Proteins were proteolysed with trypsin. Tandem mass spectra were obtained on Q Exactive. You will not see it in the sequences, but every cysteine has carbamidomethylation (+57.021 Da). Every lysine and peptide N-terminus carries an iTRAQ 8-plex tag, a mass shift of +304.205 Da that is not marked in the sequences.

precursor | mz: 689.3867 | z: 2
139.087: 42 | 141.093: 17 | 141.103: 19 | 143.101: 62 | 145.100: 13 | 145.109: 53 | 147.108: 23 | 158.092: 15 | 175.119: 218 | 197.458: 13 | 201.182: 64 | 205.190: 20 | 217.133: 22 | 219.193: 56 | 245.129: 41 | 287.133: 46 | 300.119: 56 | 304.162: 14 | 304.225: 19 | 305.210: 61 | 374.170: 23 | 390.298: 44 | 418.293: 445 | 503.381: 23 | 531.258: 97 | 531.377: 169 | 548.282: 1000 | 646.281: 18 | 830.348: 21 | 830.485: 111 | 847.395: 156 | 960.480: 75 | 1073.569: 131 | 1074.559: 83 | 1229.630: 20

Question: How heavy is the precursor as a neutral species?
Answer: With 1.00728 as the proton mass, (m/z − 1.00728) × 2 = 1376.759 Da.

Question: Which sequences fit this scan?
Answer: LLPSDPFER (95%)

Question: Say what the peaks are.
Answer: y1 175.12; y2 304.16; y4 548.28; y7 847.40; y8 960.48; b1 418.29; b2 531.38; b5 830.49; y1-17 158.09; y2-17 287.13; y4-17 531.26; y5-17 646.28; a1 390.30; a2 503.38; internal PF-28 217.13; internal PF 245.13; internal PSD 300.12; internal PFE 374.17; cleaved tag 305.21

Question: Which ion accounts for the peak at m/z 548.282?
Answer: Assignment for m/z 548.282: y4, i.e. the last 4 residues (PFER), charge 1+.

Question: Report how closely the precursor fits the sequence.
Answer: The mass error is -1.3 ppm, as the calculated m/z is 689.3876.

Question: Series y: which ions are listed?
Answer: y1, y2, y4, y7 and y8.